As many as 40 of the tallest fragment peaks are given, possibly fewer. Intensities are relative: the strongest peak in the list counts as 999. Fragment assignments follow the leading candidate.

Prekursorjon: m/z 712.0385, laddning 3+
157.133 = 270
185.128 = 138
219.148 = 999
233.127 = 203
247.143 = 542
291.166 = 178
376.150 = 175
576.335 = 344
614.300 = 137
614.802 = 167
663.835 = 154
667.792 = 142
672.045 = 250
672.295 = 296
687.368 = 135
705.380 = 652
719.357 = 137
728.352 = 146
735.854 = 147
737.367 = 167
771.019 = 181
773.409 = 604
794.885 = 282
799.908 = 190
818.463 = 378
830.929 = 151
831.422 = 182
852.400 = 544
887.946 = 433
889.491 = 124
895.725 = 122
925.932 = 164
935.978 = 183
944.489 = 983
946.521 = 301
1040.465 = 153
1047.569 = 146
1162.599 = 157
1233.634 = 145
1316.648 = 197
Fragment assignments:
576.335: y6
705.380: y7 +E
818.463: y8 +I
946.521: y10 +GA
1047.569: y11 +T
1162.599: y12 +D
1233.634: y13 +A
773.409: y16^2 +PSK
830.929: y17^2 +D
887.946: y18^2 +N
944.489: y19^2 +L
247.143: b2 +FV
1316.648: b13
687.368: y7-H2O
935.978: y19-NH3^2
614.300: b12-H2O^2
614.802: b12-NH3^2
219.148: a2
157.133: int(AI-CO)
185.128: int(AI)
Candidate peptides:
1) FVLNDPSKADTGAIESLASAK (prob. 99%)
Modified residues: none
Monoisotopic mass: 2133.0954 Da
Precursor error: -0.8 ppm
Intensity explained: 64%
Bond coverage: 11 of 20
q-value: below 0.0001
Measured neutral mass: 2133.094 Da

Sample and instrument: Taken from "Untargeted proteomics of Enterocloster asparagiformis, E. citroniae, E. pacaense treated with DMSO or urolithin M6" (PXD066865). Experimental condition: material: cell lysate; treatment: vehicle (DMSO); time: 4 h. The proteins underwent trypsin digestion. What were the spectra measured on? Orbitrap Fusion.